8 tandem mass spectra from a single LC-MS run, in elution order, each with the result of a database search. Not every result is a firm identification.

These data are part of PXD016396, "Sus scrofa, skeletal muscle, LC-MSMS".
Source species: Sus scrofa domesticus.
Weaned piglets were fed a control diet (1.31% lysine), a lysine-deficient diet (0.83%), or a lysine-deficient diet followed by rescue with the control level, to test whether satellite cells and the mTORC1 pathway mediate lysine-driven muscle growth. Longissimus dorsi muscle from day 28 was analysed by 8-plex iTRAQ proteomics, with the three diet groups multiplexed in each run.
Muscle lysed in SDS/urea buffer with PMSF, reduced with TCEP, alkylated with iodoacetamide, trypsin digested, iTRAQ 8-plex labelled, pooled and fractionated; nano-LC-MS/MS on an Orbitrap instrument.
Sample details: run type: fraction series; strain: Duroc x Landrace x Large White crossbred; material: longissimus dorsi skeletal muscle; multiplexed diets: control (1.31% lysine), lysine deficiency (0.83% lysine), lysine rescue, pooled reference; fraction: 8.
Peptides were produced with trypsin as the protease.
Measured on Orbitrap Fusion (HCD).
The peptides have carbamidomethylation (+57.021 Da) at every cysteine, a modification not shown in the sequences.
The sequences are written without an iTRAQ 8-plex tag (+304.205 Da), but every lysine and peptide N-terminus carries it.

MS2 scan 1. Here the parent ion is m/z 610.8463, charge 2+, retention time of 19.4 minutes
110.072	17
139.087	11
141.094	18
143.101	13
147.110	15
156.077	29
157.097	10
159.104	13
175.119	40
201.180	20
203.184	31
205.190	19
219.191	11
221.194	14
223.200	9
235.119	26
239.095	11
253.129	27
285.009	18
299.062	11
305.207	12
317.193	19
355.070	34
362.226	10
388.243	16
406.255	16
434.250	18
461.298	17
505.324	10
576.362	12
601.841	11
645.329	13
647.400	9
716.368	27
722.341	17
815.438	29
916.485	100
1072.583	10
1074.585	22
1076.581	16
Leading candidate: TVAAQEAAR
Probability: 99%
Formula: C44[13C]7H89N16[15N]O17
Precursor neutral mass: 1219.678 Da
Cleavage: one end was not made by the enzyme
Stretches of unproven order: Q5-E6
Peak assignments: 175.119 y1; 317.193 y3; 406.255 b1; 505.324 b2; 576.362 b3; 601.841 precursor-18^2+; 645.329 y6; 647.400 b4; 716.368 y7; 815.438 y8

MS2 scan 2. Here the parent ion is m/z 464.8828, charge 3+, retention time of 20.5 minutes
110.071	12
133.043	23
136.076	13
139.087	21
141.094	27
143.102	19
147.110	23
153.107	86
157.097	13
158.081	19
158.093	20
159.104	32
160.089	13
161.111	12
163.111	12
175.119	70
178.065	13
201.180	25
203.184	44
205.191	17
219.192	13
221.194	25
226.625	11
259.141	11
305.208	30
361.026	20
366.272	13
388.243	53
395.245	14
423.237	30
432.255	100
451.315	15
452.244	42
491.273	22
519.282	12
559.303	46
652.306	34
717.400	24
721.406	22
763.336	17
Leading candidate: M[Oxidation]CQGGDFTR picked at isotope +1
Probability: 99%
Formula: C49[13C]7H90N17[15N]O19S2
Precursor neutral mass: 1391.627 Da (M+1 peak)
Stretches of unproven order: C2-Q3, G4-D6, F7-T8
Peak assignments: 133.043 imm C(cam); 158.093 y1-17; 175.119 y1; 259.141 y2-17; 423.237 y3; 452.244 b1; 652.306 y6; 763.336 y7-17

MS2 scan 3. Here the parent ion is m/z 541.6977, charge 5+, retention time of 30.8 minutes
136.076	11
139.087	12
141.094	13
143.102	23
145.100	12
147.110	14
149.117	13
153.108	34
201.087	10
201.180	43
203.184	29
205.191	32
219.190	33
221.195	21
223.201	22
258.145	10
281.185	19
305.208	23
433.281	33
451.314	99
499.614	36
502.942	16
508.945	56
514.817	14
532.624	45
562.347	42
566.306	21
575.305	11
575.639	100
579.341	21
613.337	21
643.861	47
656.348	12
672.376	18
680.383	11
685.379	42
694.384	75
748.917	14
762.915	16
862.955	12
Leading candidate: QKYEETHAELEASQK picked at isotope +1
Probability: 98%
Formula: C97[13C]21H191N30[15N]3O38
Precursor neutral mass: 2703.452 Da (M+1 peak)
Stretches of unproven order: Q1-Y3, A12-Q14
Peak assignments: 136.076 imm Y; 201.087 int. AE; 451.314 y1; 508.945 b7^3+; 514.817 b3^2+; 532.624 b8^3+; 562.347 y2-17; 575.639 b9^3+; 579.341 b4^2+; 613.337 b10^3+; 643.861 b5^2+; 656.348 b11^3+; 685.379 b6-18^2+; 694.384 b6^2+; 762.915 b7^2+; 862.955 b9^2+

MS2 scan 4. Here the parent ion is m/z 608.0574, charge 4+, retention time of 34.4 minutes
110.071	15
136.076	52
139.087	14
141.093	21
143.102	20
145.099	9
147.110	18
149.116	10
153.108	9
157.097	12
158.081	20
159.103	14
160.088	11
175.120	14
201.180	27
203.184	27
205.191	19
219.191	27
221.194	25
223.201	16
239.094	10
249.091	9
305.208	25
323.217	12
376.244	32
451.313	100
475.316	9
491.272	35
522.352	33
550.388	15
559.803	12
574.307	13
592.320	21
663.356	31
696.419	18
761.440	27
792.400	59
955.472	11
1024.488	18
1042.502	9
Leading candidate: ADTAEYSVM[Oxidation]TTGGQSSAK picked at isotope +1
Probability: 98%
Formula: C87[13C]14H166N26[15N]2O38S
Precursor neutral mass: 2428.200 Da (M+1 peak)
Stretches of unproven order: V8-Q14
Peak assignments: 136.076 imm Y; 249.091 int. M[Oxidation]T; 305.208 whole tag; 376.244 b1; 451.313 y1; 491.272 b2; 522.352 y2; 574.307 b3-18; 592.320 b3; 663.356 b4; 696.419 y4; 792.400 b5; 955.472 b6; 1024.488 b7-18; 1042.502 b7

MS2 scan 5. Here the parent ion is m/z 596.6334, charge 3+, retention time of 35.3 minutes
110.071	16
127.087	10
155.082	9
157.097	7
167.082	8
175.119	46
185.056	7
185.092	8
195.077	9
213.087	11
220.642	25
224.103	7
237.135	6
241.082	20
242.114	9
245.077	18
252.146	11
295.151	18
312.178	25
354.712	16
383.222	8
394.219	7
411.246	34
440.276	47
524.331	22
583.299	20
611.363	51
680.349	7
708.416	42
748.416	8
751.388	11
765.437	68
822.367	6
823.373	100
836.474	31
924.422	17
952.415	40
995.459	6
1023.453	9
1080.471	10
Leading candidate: Q[Ammonia-loss]EYDEAGPSIVHR
Probability: 70%
Lower-ranked matches: other [30%]
Precursor neutral mass: 1786.878 Da
Peak assignments: 110.071 imm H; 127.087 int. GP-28; 155.082 int. GP; 157.097 int. PS-28; 167.082 int. PS-18; 175.119 y1; 185.092 int. PS; 224.103 int. GPS-18; 237.135 int. VH; 242.114 int. GPS; 245.077 int. DE; 295.151 y2-17; 312.178 y2; 354.712 y6^2+; 383.222 y7^2+; 394.219 y3-17; 411.246 y3; 524.331 y4; 611.363 y5; 680.349 a3; 708.416 y6; 748.416 y7-17; 765.437 y7; 823.373 b4; 836.474 y8; 924.422 a5; 952.415 b5; 995.459 a6; 1023.453 b6; 1080.471 b7

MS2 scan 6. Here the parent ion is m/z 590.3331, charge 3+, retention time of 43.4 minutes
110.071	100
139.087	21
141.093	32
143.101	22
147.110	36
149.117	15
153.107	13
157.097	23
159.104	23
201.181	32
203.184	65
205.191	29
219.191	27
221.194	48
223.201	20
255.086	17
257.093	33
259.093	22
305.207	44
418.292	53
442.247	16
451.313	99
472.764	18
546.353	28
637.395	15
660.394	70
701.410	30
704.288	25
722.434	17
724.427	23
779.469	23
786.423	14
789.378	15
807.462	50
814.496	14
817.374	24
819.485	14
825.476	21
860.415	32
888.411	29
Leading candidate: IQNFHTSWK
Probability: 99%
Formula: C68[13C]14H125N21[15N]2O20
From protein: Actinin alpha 2 (ACTN2, A0A8D1QD64)
Precursor neutral mass: 1767.977 Da
Cleavage: one end was not made by the enzyme
Stretches of unproven order: none
Peak assignments: 110.071 imm H; 418.292 b1; 451.313 y1; 472.764 b5^2+; 546.353 b2; 637.395 y2; 660.394 b3; 724.427 y3; 779.469 a4; 807.462 b4; 825.476 y4

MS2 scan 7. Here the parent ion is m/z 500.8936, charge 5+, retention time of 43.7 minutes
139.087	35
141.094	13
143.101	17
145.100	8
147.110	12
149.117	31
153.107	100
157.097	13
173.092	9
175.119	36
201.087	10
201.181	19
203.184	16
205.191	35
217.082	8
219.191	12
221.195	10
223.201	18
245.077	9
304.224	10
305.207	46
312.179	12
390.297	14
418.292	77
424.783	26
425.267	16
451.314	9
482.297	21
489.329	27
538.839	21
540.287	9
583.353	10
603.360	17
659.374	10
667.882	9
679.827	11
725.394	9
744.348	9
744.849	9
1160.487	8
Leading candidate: IAEKDEEIDQLKR picked at isotope +1
Probability: 99%
Formula: C88[13C]21H187N28[15N]3O34
Precursor neutral mass: 2499.432 Da (M+1 peak)
Stretches of unproven order: E3-K4, Q10-K12
Peak assignments: 175.119 y1; 390.297 a1; 418.292 b1; 424.783 y4^2+; 482.297 y5^2+; 489.329 b2; 538.839 y6^2+; 583.353 b5^2+; 603.360 y7^2+; 659.374 y8-17^2+; 667.882 y8^2+; 725.394 y9^2+

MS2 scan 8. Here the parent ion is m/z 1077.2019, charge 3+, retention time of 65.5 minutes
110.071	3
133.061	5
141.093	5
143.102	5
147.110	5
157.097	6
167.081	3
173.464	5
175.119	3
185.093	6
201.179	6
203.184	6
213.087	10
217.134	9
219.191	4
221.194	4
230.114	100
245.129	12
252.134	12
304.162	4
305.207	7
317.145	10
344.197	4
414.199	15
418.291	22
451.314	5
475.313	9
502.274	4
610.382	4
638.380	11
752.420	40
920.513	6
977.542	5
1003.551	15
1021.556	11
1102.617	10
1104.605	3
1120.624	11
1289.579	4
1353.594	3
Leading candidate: IGYNPATVPFVPISGWHGDNM[Oxidation]LEPSPN
Probability: 45%
Lower-ranked matches: IGYNPATVP[Oxidation]FVPISGWHGDNMLEPSPN [15%]; IGYNPATVPFVP[Oxidation]ISGWHGDNMLEPSPN [15%]; IGYNPATVPFVPISGW[Oxidation]HGDNMLEPSPN [10%]; other [15%]
Precursor neutral mass: 3228.584 Da
Peak assignments under the best match: 110.071 imm H; 133.061 y1; 157.097 int. PS-28; 167.081 int. PS-18; 185.093 int. PS; 213.087 y2-17; 217.134 int. PF-28; 230.114 y2; 245.129 int. PF; 317.145 y3; 344.197 int. VPF; 414.199 y4; 418.291 b1; 475.313 b2; 610.382 a3; 638.380 b3; 752.420 b4; 920.513 b6; 1003.551 b7-18; 1021.556 b7; 1102.617 b8-18; 1120.624 b8